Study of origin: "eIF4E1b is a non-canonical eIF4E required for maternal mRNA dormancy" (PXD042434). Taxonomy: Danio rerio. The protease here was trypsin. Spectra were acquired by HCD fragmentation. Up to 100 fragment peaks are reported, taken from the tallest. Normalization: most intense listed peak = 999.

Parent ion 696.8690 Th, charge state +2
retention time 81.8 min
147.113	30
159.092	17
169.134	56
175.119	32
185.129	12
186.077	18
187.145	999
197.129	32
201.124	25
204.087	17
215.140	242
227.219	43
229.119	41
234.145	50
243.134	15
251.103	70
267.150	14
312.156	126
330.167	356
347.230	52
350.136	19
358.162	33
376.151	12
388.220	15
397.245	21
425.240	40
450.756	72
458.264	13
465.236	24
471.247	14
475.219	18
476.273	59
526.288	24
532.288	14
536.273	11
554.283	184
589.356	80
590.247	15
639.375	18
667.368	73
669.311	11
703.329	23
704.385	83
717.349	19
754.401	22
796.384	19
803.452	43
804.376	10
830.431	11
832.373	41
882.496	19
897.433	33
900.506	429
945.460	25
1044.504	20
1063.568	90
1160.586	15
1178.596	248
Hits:
1. TIDYPVDLEISK, probability 99%
Monoisotopic mass: 1391.7184 Da
Intensity explained: 84%
Bond coverage: 10 of 11
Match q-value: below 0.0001
Protein: Ubiquitin carboxyl-terminal hydrolase (usp10, A0A0R4IVE2)
Position in protein: 770-781
Species: Danio rerio
Identified fragments: a2+ (187.145) | y8+ (900.506) | b3+ (330.167) | y10+ (1178.596) | b2+ (215.140) | int(PVDLE) (554.283) | b3-H2O+ (312.156) | y9+ (1063.568) | y6+ (704.385) | y5+ (589.356) | int(PVDLEI) (667.368) | y8++ (450.756) | y4+ (476.273) | y3+ (347.230) | y2+ (234.145) | y7+ (803.452) | int(ID) (229.119) | int(PVDL) (425.240) | int(DLE) (358.162) | b2-H2O+ (197.129) | y1+ (147.113) | int(IS) (201.124) | y8-H2O+ (882.496) | b4-H2O+ (475.219) | y10-H2O+ (1160.586) | int(LE) (243.134) | int(DLEI) (471.247) | y9++ (532.288) | y4-H2O+ (458.264) | int(DYP) (376.151) | b7+ (804.376)